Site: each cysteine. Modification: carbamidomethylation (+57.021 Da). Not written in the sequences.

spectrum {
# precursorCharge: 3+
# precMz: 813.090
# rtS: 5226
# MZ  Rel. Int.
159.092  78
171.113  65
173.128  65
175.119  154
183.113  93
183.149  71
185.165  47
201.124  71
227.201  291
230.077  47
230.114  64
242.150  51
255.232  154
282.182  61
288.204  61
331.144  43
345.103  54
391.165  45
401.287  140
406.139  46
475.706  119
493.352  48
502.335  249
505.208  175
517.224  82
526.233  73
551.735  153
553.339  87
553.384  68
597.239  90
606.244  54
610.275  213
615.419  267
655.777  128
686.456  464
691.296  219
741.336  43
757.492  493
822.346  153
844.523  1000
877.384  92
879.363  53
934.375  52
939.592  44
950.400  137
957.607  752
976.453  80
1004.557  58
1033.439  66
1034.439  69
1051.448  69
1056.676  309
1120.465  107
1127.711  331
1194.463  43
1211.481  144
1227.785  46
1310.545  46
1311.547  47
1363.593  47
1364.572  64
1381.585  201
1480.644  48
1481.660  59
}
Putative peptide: VSGM[Oxidation]NPGYGATCVAVLSAALTILR, probability 0.99
PTMs: oxidation on M4 | Elemental formula: C105H177N29O33S2 | Theoretical neutral mass: 2436.2505 Da | Bond coverage: 18 of 23 | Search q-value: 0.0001 | Source protein: AT14148p (Sccpdh1, Q9VN86)
Fragment annotation: 844.523 -> y8, 957.607 -> y9, 757.492 -> y7, 686.456 -> y6, 1127.711 -> y11, 1056.676 -> y10, 615.419 -> y5, 502.335 -> y4, 1381.585 -> b14, 505.208 -> b5, 175.119 -> y1, 822.346 -> b8, 1211.481 -> b12, 401.287 -> y3, 950.400 -> b10, 183.113 -> internal LS-H2O, 201.124 -> internal LS, 1051.448 -> b11, 1034.439 -> b11-H2O iso1, 1033.439 -> b11-H2O, 171.113 -> internal VA, 173.128 -> internal LS-CO, 230.114 -> internal GAT, 288.204 -> y2, 1481.660 -> b15 iso1, 879.363 -> b9, 1480.644 -> b15, 1311.547 -> b13 iso1, 406.139 -> internal SGM[Oxidation]N, 1310.545 -> b13, 391.165 -> b4, 939.592 -> y9-H2O, 1194.463 -> b12-NH3, 331.144 -> internal CVA

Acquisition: Organism: Drosophila melanogaster. Sample conditions: material: ovary; genotype: transgenic Zucchini-TurboID; treatment: bait: Zucchini-TurboID; extract: streptavidin-enriched biotinylated peptides. Enzyme used for proteolysis: trypsin. Fragmentation was carried out by HCD, with Orbitrap Eclipse as the instrument.